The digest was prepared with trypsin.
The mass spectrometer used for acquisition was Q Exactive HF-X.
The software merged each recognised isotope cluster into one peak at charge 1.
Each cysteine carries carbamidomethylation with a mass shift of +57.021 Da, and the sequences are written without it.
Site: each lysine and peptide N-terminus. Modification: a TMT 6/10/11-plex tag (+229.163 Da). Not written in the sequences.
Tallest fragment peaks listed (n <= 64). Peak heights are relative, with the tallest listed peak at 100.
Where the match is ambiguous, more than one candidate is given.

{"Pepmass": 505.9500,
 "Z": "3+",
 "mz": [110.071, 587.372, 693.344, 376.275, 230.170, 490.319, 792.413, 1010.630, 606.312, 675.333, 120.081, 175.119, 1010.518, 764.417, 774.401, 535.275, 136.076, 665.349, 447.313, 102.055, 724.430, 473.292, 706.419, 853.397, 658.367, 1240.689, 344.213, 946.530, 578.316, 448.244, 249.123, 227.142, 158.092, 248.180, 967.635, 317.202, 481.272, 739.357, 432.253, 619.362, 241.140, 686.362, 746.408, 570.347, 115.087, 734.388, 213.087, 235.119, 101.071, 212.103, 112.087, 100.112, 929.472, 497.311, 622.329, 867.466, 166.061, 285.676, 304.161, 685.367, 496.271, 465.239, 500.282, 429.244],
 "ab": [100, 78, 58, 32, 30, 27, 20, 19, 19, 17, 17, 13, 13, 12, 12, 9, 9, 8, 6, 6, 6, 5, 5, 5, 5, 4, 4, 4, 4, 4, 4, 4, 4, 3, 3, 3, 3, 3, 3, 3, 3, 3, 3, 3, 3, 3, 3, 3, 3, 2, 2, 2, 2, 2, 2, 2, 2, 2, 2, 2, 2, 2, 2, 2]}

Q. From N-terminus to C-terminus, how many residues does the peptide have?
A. Residues: 10.

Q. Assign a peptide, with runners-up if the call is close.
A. SMSASVHPNK
Match probability: 99%

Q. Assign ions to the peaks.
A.
  110.071 imm H
  212.103 internal-PN
  230.170 whole tag
  235.119 internal-HP
  285.676 y3-NH3++
  317.202 b1+
  376.275 y1+
  448.244 b2+
  465.239 b7++
  473.292 y2-NH3+
  490.319 y2+
  535.275 b3+
  570.347 y3-NH3+
  578.316 a4+
  587.372 y3+
  606.312 b4+
  665.349 a5+
  675.333 b5-H2O+
  693.344 b5+
  706.419 y4-H2O+
  724.430 y4+
  764.417 a6+
  774.401 b6-H2O+
  792.413 b6+
  929.472 b7+

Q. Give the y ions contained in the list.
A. y1, y2, y3 and y4.

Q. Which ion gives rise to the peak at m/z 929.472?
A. m/z 929.472 represents b7+, namely the first 7 residues (SMSASVH), charge 1+.

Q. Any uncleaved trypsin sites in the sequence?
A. Zero.

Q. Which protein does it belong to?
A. Serine/threonine-protein kinase MARK2 (MARK2, Q7KZI7), residues 533 to 542.